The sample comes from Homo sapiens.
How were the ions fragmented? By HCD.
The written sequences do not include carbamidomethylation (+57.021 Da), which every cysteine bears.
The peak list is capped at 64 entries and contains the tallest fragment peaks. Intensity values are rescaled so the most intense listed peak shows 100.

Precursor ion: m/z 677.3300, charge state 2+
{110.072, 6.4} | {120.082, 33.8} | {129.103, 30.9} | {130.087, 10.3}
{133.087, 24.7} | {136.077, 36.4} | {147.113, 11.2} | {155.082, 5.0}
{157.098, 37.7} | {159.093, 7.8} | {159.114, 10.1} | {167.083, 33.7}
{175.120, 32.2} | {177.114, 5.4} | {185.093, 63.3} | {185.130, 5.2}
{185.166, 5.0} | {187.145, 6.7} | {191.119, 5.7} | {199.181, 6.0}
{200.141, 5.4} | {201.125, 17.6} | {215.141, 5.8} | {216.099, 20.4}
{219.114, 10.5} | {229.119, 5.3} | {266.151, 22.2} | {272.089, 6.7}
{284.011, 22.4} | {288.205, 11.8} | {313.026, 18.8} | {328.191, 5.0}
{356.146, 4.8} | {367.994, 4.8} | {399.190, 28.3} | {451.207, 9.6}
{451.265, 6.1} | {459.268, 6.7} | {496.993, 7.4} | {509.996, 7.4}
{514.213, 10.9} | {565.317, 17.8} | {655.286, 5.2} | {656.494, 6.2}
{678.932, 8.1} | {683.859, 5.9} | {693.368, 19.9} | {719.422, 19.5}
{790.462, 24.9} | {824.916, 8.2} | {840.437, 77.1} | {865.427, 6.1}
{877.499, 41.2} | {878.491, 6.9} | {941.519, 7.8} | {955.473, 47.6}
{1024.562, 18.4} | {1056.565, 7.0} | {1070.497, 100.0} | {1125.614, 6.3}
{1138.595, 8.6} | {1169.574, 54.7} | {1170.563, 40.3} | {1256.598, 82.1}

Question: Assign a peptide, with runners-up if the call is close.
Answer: PSVDDFQNYLR (0.99)

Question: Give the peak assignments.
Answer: 1070.50 y8 | 1256.60 y10 | 840.44 y6 | 185.09 b2 | 1169.57 y9 | 955.47 y7 | 157.10 a2 | 136.08 Imm-Y | 120.08 Imm-F | 167.08 b2-18 | 175.12 y1 | 399.19 b4 | 266.15 b3-18 | 693.37 y5 | 565.32 y4 | 288.21 y2 | 514.21 b5 | 451.27 y3